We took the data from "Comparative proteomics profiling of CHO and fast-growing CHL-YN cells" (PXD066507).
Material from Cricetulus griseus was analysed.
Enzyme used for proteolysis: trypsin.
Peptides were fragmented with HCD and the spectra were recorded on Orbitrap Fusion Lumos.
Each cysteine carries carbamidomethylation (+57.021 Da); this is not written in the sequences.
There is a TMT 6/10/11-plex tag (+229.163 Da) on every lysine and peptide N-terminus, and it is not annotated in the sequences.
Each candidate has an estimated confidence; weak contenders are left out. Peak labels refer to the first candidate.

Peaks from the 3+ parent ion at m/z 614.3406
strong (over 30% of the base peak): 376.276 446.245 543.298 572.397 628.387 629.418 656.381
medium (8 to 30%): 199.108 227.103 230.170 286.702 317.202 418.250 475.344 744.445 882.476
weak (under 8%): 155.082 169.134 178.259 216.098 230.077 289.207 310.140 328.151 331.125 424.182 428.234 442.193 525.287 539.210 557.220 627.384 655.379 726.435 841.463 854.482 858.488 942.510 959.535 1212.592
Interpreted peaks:
  376.276 y1 +K
  475.344 y2 +V
  572.397 y3 +P
  286.702 y3²⁺
  629.418 y4 +G
  744.445 y5 +D
  858.488 y6 +N
  959.535 y7 +T
  317.202 b1 +S
  446.245 b2 +E
  543.298 b3 +P
  656.381 b4 +I
  882.476 b6 +PE
  1212.592 b9 +TND
  726.435 y5-H2O
  841.463 y6-NH3
  942.510 y7-NH3
  428.234 b2-H2O
  525.287 b3-H2O
  289.207 a1
  418.250 a2
  628.387 a4
  854.482 a6
  155.082 internal GP
  199.108 internal EP-CO
  216.098 internal TN
  227.103 internal EP
  230.077 internal ND
  310.140 internal PET-H2O
  328.151 internal PET
  331.125 internal TND
  442.193 internal PETN
  557.220 internal PETND
  230.170 whole tag
Peptide call: SEPIPETNDGPVK, 99%
Monoisotopic mass: 1839.9984 Da | Intensity explained: 97% | Backbone bonds with an ion: 11 of 12 | Neutral mass: 1840.000 Da | Stretches of unproven order: P5-E6